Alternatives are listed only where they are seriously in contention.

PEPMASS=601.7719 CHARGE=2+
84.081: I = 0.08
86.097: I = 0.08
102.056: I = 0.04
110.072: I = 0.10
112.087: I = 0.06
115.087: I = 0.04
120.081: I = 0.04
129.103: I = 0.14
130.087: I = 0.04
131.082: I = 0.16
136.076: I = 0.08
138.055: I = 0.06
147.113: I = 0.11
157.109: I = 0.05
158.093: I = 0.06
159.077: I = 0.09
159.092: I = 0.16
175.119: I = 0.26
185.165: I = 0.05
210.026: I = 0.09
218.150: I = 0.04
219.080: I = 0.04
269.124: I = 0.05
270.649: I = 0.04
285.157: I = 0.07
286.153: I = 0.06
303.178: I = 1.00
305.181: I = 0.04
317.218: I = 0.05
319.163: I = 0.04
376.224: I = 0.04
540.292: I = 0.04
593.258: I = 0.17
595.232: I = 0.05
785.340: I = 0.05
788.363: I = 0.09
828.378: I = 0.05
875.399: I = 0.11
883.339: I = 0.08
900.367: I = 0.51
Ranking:
1. RC(pam)SFGYDQR (40%)
Observed mass: 1201.529 Da
Marked peaks: immonium R-NH3 (112.087) | immonium F (120.081) | immonium Y (136.076) | y1-H2O (157.109) | y1-NH3 (158.093) | y1 (175.119) | y2-NH3 (286.153) | y2 (303.178) | precursor-NH3++ (593.258) | b6 (785.340) | b7-NH3 (883.339) | b7 (900.367)

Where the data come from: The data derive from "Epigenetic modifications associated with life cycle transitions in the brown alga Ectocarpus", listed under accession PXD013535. Sample: Ectocarpus siliculosus. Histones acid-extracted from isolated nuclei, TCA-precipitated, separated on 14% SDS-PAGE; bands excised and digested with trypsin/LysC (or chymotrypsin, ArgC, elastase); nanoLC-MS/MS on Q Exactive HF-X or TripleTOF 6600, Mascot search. Proteolysis was carried out with trypsin. Fragmentation by HCD; spectra measured on Q Exactive HF-X.